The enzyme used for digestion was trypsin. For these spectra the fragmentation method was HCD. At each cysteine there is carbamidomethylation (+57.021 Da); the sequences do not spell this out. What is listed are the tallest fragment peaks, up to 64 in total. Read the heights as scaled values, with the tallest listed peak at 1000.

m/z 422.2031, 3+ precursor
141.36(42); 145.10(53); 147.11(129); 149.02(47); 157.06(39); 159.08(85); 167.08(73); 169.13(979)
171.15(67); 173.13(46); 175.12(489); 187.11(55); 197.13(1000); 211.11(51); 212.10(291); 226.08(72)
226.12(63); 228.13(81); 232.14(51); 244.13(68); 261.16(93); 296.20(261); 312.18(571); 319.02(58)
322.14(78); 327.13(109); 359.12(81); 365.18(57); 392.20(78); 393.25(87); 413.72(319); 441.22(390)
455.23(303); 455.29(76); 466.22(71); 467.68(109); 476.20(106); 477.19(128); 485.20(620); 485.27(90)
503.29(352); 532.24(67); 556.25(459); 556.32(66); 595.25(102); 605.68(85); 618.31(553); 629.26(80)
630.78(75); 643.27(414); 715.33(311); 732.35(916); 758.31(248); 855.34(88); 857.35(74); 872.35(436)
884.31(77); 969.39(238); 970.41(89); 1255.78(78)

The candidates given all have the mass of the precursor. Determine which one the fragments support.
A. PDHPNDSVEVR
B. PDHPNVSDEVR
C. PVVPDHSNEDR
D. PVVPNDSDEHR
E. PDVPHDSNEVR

Best fit: D
How many b and y ions does each candidate match? 1 for A, 1 for B, 7 for C, 13 for D and 1 for E.

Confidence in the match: 99%
Explained peaks: {"169.13": "a2", "175.12": "y1", "197.13": "b2", "212.10": "int(PN)", "296.20": "b3", "312.18": "y2", "322.14": "y5²⁺", "327.13": "int(PND)", "393.25": "b4", "441.22": "y3", "476.20": "y8-H2O²⁺", "485.20": "y8²⁺", "556.25": "y4", "643.27": "y5", "758.31": "y6", "872.35": "y7", "969.39": "y8"}